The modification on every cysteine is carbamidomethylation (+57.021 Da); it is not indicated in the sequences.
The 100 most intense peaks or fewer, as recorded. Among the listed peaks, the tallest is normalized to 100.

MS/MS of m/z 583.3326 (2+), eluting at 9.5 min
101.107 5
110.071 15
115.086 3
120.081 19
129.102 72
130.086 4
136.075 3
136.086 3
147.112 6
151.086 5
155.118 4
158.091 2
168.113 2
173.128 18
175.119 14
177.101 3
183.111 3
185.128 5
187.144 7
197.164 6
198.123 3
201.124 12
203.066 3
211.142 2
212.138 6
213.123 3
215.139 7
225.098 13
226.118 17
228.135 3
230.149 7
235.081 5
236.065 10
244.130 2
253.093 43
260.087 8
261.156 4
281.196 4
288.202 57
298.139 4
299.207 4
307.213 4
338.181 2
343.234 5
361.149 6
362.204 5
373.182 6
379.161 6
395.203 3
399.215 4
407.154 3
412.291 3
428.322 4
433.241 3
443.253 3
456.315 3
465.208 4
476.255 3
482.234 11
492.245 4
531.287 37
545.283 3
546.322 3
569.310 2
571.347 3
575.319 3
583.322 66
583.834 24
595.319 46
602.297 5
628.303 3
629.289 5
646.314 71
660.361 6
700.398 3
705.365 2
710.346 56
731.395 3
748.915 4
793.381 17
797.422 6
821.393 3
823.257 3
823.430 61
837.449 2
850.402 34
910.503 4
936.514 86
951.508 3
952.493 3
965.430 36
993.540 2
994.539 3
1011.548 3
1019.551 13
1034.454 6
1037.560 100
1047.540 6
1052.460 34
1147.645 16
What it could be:
#1 KTLLDISGYR, 99%
Calculated monoisotopic mass: 1164.6503 Da; Precursor error: +0.3 ppm; Matched intensity: 34%; Bond coverage: 9 of 9; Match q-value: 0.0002; Observed mass: 1164.651 Da; Stretches of unproven order: none
Labelled peaks: 1037.560 -> y9 | 936.514 -> y8 | 823.430 -> y7 | 710.346 -> y6 | 595.319 -> y5 | 175.119 -> y1 | 1019.551 -> y9-18 | 482.234 -> y4 | 230.149 -> b2 | 212.138 -> b2-18 | 101.107 -> a1 | 343.234 -> b3 | 465.208 -> y4-17 | 428.322 -> a4 | 395.203 -> y3 | 213.123 -> b2-17 | 136.075 -> immonium Y | 571.347 -> b5 | 456.315 -> b4 | 443.253 -> int(TLLD) | 338.181 -> y2 | 158.091 -> y1-17

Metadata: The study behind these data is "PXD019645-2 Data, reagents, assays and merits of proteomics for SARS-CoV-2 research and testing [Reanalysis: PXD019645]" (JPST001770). Proteins were proteolysed with trypsin. Acquisition was done on Orbitrap Fusion Lumos.